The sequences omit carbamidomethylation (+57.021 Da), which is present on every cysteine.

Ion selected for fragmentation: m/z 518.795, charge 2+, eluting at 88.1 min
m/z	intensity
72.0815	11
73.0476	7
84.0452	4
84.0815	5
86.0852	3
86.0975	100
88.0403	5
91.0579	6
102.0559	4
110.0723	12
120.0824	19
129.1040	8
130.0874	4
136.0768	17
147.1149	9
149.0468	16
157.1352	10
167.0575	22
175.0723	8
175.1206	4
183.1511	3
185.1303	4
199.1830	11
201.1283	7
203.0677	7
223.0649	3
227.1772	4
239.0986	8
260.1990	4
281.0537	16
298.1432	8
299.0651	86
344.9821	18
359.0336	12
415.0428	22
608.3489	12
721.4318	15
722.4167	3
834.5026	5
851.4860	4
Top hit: DSLINSFLK
Posterior probability: 0.99
Modifications: none; Molecular formula: C47H77N11O15; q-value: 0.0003; Protein match: Kinesin-like protein KIF14 (KIF14, Q15058); Position in protein: 1265-1273; Organism: Homo sapiens; Peptide ends: one end was not made by the enzyme
Peak identities: Imm-K-NH3 at 84.0815 | Imm-L/I at 86.0975 | a1 at 88.0403 | Imm-F at 120.0824 | y1-H2O at 129.1040 | y1-NH3 at 130.0874 | y1 at 147.1149 | a2 at 175.0723 | b2 at 203.0677 | y2 at 260.1990 | b3-H2O at 298.1432 | y5 at 608.3489 | y6 at 721.4318 | y7 at 834.5026

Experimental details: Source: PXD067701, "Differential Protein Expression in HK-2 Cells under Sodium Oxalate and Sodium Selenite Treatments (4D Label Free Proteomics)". Sample organism: Homo sapiens. Sample details: strain: HK-2; material: cells. Proteolysis: trypsin. Instrument: Q Exactive, HCD.